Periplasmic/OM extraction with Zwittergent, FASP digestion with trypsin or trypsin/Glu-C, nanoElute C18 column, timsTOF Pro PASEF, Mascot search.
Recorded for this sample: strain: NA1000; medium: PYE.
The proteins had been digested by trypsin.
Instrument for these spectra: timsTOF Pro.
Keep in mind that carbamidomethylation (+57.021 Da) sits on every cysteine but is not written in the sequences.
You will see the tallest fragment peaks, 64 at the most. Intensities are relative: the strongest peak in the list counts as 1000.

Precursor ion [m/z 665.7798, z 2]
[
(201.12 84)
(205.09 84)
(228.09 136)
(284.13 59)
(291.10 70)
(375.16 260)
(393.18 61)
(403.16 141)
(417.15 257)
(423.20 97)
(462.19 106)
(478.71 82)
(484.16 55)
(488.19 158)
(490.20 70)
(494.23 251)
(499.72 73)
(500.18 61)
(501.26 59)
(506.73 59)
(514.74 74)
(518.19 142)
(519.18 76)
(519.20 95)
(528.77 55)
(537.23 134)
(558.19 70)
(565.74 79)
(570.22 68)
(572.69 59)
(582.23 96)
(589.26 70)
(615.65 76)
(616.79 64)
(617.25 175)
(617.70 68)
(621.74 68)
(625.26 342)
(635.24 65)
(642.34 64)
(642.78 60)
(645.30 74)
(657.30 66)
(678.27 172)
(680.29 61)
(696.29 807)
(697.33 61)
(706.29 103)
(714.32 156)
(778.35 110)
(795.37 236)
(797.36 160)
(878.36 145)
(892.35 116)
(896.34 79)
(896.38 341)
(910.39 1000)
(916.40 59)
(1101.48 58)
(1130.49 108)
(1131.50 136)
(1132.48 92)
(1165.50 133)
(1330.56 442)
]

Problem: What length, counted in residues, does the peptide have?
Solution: 13 residues long.

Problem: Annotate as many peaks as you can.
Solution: y4 at 417.15 | y6 at 625.26 | y7 at 696.29 | y8 at 795.37 | y9 at 910.39 | y10^2 at 537.23 | y11 at 1130.49 | y11^2 at 565.74 | b7 at 706.29 | y7-H2O at 678.27 | b4-H2O at 403.16 | b5-H2O at 518.19 | b6-H2O at 617.25 | b9-H2O at 896.38 | b12-H2O at 1165.50 | p at 1330.56 | internal DVAH at 423.20 | y11 M+1 at 1131.50

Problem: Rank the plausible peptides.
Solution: EAGYDVAHAPDGE
Conf.: 99%

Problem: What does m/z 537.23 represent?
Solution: Ion y10^2 is the peak at m/z 537.23: the last 10 residues (YDVAHAPDGE), charge 2+.

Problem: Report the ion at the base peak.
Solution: The signal at m/z 910.39 corresponds to y9, namely the last 9 residues (DVAHAPDGE), charge 1+.